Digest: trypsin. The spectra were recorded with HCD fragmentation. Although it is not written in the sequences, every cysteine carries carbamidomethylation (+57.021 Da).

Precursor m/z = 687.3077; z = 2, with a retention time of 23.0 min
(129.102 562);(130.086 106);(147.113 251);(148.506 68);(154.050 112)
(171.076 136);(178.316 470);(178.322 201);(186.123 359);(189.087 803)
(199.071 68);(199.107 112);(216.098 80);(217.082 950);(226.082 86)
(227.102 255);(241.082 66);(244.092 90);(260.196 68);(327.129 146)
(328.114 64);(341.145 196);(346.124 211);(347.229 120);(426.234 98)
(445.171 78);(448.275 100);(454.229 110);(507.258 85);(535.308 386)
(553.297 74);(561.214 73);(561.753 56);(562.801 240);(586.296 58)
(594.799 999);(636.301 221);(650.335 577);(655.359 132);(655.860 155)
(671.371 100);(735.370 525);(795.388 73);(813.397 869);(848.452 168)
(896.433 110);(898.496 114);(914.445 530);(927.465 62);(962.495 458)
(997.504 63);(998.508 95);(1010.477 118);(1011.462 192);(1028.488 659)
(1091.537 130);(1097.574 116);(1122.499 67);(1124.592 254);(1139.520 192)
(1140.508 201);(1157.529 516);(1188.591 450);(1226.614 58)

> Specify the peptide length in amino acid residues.
12 residues.

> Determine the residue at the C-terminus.
Lysine [K].

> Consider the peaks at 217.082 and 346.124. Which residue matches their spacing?
The gap is 129.042, which matches glutamate (E), residue mass 129.043.

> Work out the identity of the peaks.
- 147.113: y1
- 260.196: y2
- 347.229: y3
- 448.275: y4
- 535.308: y5
- 650.335: y6
- 813.397: y7
- 914.445: y8
- 1028.488: y9
- 1157.529: y10
- 217.082: b2
- 346.124: b3
- 561.214: b5
- 129.102: y1-H2O
- 130.086: y1-NH3
- 795.388: y7-H2O
- 896.433: y8-H2O
- 1010.477: y9-H2O
- 1011.462: y9-NH3
- 1139.520: y10-H2O
- 1140.508: y10-NH3
- 199.071: b2-H2O
- 328.114: b3-H2O
- 189.087: a2
- 216.098: internal NT
- 226.082: internal EN-H2O
- 244.092: internal EN

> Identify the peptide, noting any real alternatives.
- SEENTYDSTSIK, 99%
Probable co-eluting peptide: GKPENIVENM[Oxidation]VK, 2+, precursor 687.36. Ions: b2 186.123, y4 507.258, y5 636.301, y6 735.370, y7 848.452, y8 962.495, y9 1091.537, y10 1188.591